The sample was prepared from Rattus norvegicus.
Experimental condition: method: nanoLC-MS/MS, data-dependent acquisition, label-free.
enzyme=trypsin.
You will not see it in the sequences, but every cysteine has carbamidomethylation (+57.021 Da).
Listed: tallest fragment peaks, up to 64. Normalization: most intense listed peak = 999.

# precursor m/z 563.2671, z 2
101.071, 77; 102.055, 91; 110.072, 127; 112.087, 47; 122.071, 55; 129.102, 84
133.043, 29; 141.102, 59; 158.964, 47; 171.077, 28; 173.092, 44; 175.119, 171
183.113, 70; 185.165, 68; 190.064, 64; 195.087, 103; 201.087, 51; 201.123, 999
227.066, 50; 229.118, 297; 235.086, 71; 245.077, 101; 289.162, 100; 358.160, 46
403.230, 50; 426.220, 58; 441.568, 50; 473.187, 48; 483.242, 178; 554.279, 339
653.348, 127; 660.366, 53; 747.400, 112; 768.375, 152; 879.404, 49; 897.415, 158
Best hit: DLEDVAGHGGR
ID confidence: 99%
PTMs: none
Elemental formula: C45H72N16O18
Theoretical neutral mass: 1124.5210 Da
Protein match: Cd99 protein (Cd99, B4F7A5)
Position in protein: 97-107
Organism: Rattus norvegicus
Observed mass: 1124.520 Da
Stretches of unproven order: D1-L2
Assigned peaks: 102.055 is immonium E; 110.072 is immonium H; 112.087 is immonium R-17; 175.119 is y_1; 195.087 is int(GH); 201.123 is a_2; 227.066 is int(ED-18); 229.118 is b_2; 245.077 is int(ED); 289.162 is y_3; 358.160 is b_3; 426.220 is y_4; 473.187 is b_4; 483.242 is y_5; 554.279 is y_6; 653.348 is y_7; 768.375 is y_8; 879.404 is y_9-18; 897.415 is y_9